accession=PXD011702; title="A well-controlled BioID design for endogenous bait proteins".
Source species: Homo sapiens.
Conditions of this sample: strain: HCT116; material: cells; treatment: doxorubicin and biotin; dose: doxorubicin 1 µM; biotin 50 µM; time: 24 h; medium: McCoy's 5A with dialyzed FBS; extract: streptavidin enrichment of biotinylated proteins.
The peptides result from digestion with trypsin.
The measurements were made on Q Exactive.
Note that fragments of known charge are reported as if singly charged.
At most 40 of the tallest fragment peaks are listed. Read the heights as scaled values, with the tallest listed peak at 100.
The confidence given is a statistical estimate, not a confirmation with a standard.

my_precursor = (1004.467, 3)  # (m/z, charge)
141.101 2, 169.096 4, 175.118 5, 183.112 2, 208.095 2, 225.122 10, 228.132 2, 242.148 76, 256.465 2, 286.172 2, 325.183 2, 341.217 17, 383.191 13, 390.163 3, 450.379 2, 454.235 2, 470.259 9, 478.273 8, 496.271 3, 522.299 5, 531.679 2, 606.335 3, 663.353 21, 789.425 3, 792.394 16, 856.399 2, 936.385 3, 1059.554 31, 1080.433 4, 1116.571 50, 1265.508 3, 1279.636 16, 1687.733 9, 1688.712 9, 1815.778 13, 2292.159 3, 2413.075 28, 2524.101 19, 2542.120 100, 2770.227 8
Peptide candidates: {"LQVEPAVDTSGVQC[+305.0682]YGPGIEGQGVFR": "90%"}
Chemical formula: C128H199N35O45S2
Calculated mass: 3010.3801 Da
Bonds covered: 12 of 25
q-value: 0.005
Order not shown by the fragments: L1-Q2, P5-V12, Q13-C14, P17-I19, G23-F25
Peak identities: 141.101 PA-CO internal; 169.096 PA internal; 175.118 y1; 225.122 b2-NH3; 228.132 QV internal; 242.148 b2; 325.183 GPGI internal; 341.217 b3; 383.191 PAVD internal; 470.259 b4; 478.273 y4; 606.335 y5; 663.353 y6; 792.394 y7; 1059.554 y10; 1116.571 y11; 1279.636 y12; 1815.778 y14; 2524.101 y22-H2O; 2542.120 y22; 2770.227 y24